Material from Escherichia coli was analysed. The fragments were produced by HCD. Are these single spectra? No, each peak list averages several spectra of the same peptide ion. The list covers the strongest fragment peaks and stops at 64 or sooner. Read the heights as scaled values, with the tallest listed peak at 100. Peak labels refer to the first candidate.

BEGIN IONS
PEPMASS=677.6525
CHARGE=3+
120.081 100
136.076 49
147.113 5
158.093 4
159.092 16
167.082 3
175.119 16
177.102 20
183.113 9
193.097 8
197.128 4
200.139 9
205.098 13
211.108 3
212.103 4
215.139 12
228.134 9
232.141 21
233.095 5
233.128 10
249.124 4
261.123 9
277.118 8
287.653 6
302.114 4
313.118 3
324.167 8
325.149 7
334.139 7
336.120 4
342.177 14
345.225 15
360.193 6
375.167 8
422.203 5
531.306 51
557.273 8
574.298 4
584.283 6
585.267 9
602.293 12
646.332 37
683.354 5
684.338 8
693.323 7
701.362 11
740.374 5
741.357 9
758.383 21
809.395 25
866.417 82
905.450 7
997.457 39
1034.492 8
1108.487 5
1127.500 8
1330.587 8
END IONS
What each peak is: 175.119 -> y1+ +R, 232.141 -> y2+ +G, 345.225 -> y3+ +L, 531.306 -> y4+ +W, 646.332 -> y5+ +D, 809.395 -> y6+ +Y, 866.417 -> y7+ +G, 997.457 -> y8+ +M, 1330.587 -> y11+ +GFE, 228.134 -> b2+ +QV, 342.177 -> b3+ +N, 602.293 -> b5+ +PY, 701.362 -> b6+ +V, 758.383 -> b7+ +G, 905.450 -> b8+ +F, 1034.492 -> b9+ +E, 158.093 -> y1-NH3+, 1108.487 -> y9-H2O+, 211.108 -> b2-NH3+, 324.167 -> b3-H2O+, 325.149 -> b3-NH3+, 422.203 -> b4-NH3+, 584.283 -> b5-H2O+, 585.267 -> b5-NH3+, 683.354 -> b6-H2O+, 684.338 -> b6-NH3+, 740.374 -> b7-H2O+, 741.357 -> b7-NH3+, 200.139 -> a2+, 574.298 -> a5+, 177.102 -> int GF-CO, 205.098 -> int GF, 212.103 -> int NP, 233.128 -> int PY-CO, 249.124 -> int FE-CO, 261.123 -> int PY, 277.118 -> int FE, 302.114 -> int DW, 334.139 -> int GFE, 336.120 -> int GYD, 360.193 -> int PYV, 375.167 -> int NPY, 693.323 -> int PYVGFE, 120.081 -> immonium F, 136.076 -> immonium Y, 159.092 -> immonium W
Putative IDs:
* QVNPYVGFEMGYDWLGR - 99%
Mods: none; Formula: C94H131N23O26S; Calculated monoisotopic mass: 2029.9356 Da; Bonds covered: 14 of 16; Protein match: Outer membrane protein A (ompA, P0A910); Species: Escherichia coli; Order not shown by the fragments: Q1-V2, P4-Y5